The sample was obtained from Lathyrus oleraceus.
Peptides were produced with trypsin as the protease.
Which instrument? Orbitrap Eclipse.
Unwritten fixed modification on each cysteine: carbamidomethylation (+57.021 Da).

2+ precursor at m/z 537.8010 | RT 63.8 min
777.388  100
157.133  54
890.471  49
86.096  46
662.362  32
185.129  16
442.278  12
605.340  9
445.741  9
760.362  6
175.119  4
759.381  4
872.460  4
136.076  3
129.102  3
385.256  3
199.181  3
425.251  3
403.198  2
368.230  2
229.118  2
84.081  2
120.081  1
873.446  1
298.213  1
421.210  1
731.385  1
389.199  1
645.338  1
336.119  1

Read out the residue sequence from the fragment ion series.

The precursor sits at m/z 537.8010 with charge 2+, so the neutral mass is 1073.587 Da.

y series from the C-terminal end, starting value H2O + H+ (19.018):
y1 175.119: +156.101 = R
y3 385.256: +210.137 = possibly L/I + P
y4 442.278: +57.022 = G
y5 605.340: +163.062 = Y
y6 662.362: +57.022 = G
y7 777.388: +115.026 = a gap consistent with D
y8 890.471: +113.083 = L/I
From the last y ion to the intact peptide (MH+): 184.12 = possibly A + L/I

b series, read from the N-terminus, starting from a proton (1.007):
b2 185.129: +184.122 = possibly A + L/I
b3 298.213: +113.084 = L/I

Sequence with mass gaps: (184.122 Da)L(115.026 Da)GYG(210.137 Da)R. L stands for leucine or isoleucine, which have the same mass.

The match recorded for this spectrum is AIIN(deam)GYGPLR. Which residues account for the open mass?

184.122 = AI (calculated 184.121)
115.026 = N(deam) (calculated 115.027)
210.137 = PL (calculated 210.137)
The whole peptide comes to 1073.587 Da, against 1073.587 measured.

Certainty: 0.99
Matched peaks: y1 +R 175.119 | y3 +PL 385.256 | y4 +G 442.278 | y5 +Y 605.340 | y6 +G 662.362 | y7 +N(deam) 777.388 | y7++ 389.199 | y8 +I 890.471 | y8++ 445.741 | b2 +AI 185.129 | b3 +I 298.213 | y3-NH3 368.230 | y4-NH3 425.251 | y6-NH3 645.338 | y7-NH3 760.362 | y8-NH3 873.446 | a2 157.133 | internal-IN(deam) 229.118 | internal-N(deam)GY 336.119 | L/I immonium 86.096 | Y immonium 136.076